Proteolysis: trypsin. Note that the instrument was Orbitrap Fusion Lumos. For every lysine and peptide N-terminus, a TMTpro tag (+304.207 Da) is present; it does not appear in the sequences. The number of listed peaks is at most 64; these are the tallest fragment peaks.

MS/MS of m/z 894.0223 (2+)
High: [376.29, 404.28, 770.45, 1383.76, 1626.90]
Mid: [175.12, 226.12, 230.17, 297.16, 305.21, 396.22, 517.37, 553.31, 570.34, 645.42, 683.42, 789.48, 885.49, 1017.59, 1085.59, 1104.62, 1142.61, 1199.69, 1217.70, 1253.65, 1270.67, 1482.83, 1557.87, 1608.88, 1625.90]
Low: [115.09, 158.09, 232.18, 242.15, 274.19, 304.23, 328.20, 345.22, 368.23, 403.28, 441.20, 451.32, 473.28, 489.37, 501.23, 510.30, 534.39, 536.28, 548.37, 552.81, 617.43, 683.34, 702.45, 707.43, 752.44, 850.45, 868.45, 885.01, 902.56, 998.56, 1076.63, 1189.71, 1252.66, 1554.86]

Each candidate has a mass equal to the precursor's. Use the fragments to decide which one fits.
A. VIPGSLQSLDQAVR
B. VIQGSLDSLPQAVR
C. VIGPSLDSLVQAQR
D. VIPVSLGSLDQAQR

Option B. b and y ions with a match: 8 for A, 21 for B, 5 for C and 5 for D.

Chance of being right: 99%
Peak labels: y1 (175.12); y2 (274.19); y3 (345.22); y4 (473.28); y5 (570.34); y6 (683.42); y7 (770.45); y9 (998.56); y10 (1085.59); y11 (1142.61); y12 (1270.67); y13 (1383.76); b1 (404.28); b2 (517.37); b3 (645.42); b4 (702.45); b5 (789.48); b6 (902.56); b7 (1017.59); b8 (1104.62); b9 (1217.70); y1-NH3 (158.09); y3-NH3 (328.20); y5-NH3 (553.31); y7-H2O (752.44); y8-NH3 (868.45); y12-H2O (1252.66); y12-NH3 (1253.65); b9-H2O (1199.69); a1 (376.29); a2 (489.37); a3 (617.43); a8 (1076.63); a9 (1189.71); prec-H2O(2+) (885.01); PQ internal (226.12); IQ internal (242.15); PQA internal (297.16); PQAV internal (396.22); tag ion (305.21)